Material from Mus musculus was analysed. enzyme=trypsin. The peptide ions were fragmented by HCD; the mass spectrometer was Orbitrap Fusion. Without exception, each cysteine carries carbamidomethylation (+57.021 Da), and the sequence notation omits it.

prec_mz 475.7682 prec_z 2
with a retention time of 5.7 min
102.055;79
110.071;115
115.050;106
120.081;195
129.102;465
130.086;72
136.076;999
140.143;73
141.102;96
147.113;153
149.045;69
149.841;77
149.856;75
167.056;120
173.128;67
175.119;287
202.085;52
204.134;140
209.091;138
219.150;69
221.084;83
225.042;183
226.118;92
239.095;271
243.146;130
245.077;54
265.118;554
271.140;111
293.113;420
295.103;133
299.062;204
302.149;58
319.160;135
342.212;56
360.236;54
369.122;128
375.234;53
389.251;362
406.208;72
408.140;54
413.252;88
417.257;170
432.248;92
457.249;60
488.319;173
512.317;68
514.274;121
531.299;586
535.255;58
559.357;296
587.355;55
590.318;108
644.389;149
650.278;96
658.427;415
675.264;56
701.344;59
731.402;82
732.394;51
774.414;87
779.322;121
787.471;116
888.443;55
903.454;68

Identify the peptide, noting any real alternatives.
YEVAVK(gg)K (confidence 0.99)

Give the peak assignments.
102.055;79 imm E
110.071;115 ?
115.050;106 ?
120.081;195 ?
129.102;465 y1-18
130.086;72 y1-17
136.076;999 imm Y
140.143;73 ?
141.102;96 ?
147.113;153 y1
149.045;69 ?
149.841;77 ?
149.856;75 ?
167.056;120 ?
173.128;67 ?
175.119;287 ?
202.085;52 ?
204.134;140 ?
209.091;138 ?
219.150;69 ?
221.084;83 ?
225.042;183 ?
226.118;92 ?
239.095;271 ?
243.146;130 ?
245.077;54 ?
265.118;554 a2
271.140;111 ?
293.113;420 b2
295.103;133 ?
299.062;204 ?
302.149;58 ?
319.160;135 ?
342.212;56 ?
360.236;54 ?
369.122;128 ?
375.234;53 ?
389.251;362 y2
406.208;72 ?
408.140;54 ?
413.252;88 internal-AVK(gg)
417.257;170 ?
432.248;92 ?
457.249;60 ?
488.319;173 y3
512.317;68 internal-VAVK(gg)
514.274;121 ?
531.299;586 ?
535.255;58 ?
559.357;296 y4
587.355;55 ?
590.318;108 ?
644.389;149 ?
650.278;96 ?
658.427;415 y5
675.264;56 ?
701.344;59 ?
731.402;82 ?
732.394;51 ?
774.414;87 ?
779.322;121 ?
787.471;116 y6
888.443;55 ?
903.454;68 ?